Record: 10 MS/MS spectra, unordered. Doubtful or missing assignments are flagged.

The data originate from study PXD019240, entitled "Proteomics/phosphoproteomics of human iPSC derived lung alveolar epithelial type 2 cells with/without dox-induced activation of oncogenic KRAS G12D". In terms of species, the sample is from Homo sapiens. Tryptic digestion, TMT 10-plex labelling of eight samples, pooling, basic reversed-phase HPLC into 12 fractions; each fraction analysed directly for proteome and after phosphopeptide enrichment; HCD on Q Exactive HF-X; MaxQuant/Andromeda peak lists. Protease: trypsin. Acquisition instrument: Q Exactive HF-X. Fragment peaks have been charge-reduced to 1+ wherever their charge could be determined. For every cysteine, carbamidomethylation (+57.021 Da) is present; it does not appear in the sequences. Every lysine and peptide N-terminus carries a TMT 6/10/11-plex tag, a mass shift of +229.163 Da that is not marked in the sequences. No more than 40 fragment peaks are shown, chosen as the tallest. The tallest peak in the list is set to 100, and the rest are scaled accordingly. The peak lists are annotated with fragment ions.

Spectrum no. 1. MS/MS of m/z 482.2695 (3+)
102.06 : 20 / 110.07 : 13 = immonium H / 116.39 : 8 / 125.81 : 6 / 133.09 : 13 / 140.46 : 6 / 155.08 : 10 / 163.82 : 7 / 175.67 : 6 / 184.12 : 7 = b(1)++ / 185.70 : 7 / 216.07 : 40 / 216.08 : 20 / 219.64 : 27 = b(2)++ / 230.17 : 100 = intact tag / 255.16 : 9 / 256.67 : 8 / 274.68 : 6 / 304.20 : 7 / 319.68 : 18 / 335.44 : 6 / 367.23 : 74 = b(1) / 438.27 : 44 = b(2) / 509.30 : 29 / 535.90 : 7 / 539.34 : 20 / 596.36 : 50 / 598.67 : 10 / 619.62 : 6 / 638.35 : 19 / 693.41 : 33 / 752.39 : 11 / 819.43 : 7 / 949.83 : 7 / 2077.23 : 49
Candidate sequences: {"HAHYHHGK": 0.55}

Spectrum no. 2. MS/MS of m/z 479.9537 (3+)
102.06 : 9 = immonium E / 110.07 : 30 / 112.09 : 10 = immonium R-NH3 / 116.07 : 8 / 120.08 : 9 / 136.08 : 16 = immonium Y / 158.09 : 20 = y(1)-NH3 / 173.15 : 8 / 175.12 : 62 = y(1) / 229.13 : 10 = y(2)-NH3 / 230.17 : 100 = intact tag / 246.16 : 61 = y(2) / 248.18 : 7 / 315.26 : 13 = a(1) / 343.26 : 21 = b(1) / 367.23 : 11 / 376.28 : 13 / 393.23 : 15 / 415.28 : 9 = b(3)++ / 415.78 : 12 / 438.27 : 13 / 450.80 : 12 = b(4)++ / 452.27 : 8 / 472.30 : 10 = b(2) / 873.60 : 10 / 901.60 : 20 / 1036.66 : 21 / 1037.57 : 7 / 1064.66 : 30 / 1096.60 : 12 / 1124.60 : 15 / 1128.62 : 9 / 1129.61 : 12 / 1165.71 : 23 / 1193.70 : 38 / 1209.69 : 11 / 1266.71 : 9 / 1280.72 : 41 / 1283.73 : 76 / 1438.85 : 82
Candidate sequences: {"LEKAYEAR": 0.99}

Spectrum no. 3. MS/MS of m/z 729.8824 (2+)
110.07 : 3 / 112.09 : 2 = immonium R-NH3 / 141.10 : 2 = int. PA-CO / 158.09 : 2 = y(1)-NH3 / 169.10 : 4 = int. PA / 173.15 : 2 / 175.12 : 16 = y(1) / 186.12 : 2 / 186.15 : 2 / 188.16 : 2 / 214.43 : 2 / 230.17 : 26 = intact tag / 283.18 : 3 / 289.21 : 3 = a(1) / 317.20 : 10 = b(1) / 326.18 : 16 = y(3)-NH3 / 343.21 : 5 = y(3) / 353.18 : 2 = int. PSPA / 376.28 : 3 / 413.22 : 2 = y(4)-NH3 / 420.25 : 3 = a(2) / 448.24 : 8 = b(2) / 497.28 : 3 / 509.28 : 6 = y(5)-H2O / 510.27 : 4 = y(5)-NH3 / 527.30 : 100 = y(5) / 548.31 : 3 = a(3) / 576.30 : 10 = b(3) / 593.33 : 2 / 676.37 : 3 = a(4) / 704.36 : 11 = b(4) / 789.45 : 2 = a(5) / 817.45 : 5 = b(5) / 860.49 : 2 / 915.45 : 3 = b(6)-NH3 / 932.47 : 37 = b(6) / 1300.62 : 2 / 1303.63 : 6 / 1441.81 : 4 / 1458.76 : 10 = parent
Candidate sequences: {"SMQQLDPSPAR": 0.99}

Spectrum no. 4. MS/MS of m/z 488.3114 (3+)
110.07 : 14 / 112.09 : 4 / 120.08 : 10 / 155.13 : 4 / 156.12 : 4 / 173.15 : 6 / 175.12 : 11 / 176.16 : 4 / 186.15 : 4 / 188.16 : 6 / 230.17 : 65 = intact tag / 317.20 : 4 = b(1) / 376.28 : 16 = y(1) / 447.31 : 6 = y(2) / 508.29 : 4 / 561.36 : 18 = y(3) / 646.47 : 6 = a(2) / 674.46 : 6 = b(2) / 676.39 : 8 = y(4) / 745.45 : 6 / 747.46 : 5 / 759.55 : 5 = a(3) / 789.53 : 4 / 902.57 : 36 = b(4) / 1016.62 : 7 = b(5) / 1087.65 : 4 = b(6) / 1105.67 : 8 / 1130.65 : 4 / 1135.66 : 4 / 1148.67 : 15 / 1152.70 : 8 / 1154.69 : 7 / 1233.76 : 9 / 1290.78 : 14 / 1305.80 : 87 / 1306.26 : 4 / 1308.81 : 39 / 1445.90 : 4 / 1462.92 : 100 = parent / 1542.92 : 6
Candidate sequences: {"SKIDNAK": 0.99}

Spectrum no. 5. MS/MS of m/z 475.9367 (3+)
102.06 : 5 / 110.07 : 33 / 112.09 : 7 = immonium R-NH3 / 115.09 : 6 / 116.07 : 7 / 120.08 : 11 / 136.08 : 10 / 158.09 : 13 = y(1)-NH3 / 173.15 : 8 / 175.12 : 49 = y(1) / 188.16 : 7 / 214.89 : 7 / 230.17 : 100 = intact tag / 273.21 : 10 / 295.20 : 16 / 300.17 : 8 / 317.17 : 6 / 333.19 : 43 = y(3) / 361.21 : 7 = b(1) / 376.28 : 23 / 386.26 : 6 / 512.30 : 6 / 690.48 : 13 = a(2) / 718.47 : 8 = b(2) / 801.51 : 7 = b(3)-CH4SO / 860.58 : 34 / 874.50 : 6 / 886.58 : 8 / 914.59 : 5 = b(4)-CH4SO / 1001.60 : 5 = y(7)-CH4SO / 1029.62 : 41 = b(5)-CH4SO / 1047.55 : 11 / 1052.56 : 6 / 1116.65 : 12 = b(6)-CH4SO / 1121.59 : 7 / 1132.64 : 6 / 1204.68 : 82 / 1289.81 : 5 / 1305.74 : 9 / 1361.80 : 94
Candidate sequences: {"MKM[+15.9949]IDSAR": 0.95}

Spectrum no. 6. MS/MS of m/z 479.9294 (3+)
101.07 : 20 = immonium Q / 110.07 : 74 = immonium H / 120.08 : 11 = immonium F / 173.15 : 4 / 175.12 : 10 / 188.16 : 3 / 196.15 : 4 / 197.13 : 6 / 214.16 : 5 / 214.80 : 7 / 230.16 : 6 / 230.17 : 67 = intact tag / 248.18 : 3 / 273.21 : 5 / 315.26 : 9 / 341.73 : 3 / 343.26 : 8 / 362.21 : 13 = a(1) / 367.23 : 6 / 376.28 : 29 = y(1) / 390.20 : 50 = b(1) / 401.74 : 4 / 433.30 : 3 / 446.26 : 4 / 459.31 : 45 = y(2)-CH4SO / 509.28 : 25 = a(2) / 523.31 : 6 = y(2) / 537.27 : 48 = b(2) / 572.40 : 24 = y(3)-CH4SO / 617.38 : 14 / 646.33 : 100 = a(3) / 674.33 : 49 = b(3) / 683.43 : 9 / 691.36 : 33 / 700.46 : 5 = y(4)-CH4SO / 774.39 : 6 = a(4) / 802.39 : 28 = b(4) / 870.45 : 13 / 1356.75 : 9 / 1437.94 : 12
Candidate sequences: {"CFHQLM[+15.9949]K": 0.99}

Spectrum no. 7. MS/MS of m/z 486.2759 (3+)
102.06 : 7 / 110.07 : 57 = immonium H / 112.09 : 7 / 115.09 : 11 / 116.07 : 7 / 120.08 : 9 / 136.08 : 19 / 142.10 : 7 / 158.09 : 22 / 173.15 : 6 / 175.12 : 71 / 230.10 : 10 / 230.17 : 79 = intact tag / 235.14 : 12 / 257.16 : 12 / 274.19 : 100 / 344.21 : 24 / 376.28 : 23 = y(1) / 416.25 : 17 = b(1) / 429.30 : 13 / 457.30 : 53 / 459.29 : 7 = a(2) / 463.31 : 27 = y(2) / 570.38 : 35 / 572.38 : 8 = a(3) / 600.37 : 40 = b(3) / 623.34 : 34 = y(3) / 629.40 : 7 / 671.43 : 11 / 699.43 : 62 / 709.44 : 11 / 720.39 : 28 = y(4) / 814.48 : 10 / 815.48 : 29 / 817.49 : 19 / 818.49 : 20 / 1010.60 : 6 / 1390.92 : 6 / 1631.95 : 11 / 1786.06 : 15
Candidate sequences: {"WALHPCSK": 0.99}

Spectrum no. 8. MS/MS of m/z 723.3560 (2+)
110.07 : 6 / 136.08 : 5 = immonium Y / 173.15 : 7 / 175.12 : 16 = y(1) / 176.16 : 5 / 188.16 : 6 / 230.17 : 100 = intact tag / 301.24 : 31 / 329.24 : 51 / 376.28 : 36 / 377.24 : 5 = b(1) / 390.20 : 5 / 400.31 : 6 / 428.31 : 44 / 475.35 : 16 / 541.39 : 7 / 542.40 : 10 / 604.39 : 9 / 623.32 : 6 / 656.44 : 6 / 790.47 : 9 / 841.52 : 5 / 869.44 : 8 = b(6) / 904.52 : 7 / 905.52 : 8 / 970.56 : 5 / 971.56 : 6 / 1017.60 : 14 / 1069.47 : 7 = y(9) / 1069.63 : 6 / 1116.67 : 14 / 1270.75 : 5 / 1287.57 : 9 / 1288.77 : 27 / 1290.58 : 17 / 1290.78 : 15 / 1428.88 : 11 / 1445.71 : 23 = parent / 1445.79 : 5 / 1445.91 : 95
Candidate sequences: {"FSGYGQLCER": 0.90}

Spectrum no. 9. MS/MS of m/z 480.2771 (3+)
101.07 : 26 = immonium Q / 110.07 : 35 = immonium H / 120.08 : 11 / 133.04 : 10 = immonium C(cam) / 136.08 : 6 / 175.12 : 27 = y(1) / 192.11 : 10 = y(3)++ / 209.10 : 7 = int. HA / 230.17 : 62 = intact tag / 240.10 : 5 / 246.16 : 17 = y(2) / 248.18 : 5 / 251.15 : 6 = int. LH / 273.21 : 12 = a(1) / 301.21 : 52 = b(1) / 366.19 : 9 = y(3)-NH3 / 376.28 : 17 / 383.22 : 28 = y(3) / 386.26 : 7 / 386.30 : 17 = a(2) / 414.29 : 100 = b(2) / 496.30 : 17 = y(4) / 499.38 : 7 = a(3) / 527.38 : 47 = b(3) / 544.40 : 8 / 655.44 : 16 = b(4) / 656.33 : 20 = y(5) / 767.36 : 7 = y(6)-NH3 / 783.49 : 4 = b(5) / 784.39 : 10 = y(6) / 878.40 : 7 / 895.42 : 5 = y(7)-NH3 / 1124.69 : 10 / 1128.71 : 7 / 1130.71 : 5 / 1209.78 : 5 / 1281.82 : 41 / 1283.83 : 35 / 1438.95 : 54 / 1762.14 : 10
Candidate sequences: {"ALLQQCLHAR": 0.99}

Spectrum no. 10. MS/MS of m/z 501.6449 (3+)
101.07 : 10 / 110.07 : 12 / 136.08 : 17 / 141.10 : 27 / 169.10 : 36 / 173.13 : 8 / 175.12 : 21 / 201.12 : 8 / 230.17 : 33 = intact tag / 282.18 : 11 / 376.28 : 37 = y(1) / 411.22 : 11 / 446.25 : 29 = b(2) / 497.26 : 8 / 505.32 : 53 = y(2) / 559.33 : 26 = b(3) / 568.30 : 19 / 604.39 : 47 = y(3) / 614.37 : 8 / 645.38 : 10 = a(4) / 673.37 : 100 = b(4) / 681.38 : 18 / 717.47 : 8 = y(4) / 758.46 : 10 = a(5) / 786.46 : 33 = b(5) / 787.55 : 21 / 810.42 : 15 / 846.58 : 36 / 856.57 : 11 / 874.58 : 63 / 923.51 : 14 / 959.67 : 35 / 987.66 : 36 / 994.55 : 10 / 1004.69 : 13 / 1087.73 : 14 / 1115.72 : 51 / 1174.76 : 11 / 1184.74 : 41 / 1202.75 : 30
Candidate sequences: {"SELNLLVEK": 0.99}